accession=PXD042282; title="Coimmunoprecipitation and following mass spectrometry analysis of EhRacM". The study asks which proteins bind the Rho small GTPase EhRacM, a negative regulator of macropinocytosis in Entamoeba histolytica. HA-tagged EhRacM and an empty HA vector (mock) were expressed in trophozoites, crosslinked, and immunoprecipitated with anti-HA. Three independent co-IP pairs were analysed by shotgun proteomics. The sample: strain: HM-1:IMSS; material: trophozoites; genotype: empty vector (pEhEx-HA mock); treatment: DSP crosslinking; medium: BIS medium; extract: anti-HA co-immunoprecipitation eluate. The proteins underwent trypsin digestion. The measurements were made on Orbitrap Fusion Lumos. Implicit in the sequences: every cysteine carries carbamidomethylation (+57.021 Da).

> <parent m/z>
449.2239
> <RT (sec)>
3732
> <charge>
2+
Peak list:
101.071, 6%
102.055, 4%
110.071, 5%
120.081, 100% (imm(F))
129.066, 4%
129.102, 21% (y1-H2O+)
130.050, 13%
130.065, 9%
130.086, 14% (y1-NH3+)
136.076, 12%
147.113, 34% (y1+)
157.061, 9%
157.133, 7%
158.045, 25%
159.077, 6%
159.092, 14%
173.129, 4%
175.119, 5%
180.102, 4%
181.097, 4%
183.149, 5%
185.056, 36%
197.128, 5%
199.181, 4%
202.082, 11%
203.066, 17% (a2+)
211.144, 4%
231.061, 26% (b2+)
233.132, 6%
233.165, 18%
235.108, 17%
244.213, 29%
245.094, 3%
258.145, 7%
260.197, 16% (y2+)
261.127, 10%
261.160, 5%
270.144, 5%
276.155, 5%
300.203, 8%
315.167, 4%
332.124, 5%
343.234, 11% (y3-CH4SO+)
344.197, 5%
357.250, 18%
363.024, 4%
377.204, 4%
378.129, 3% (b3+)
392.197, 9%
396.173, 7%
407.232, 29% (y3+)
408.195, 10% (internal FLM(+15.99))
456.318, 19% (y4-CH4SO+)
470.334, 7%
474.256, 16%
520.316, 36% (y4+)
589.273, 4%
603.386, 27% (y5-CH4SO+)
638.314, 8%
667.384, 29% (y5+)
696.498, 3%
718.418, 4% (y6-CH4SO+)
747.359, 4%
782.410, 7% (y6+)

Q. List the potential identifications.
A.
1. N(+0.98)DFLM(+15.99)IK [very strong, 99%]

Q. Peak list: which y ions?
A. y1, y2, y3, y4, y5 and y6.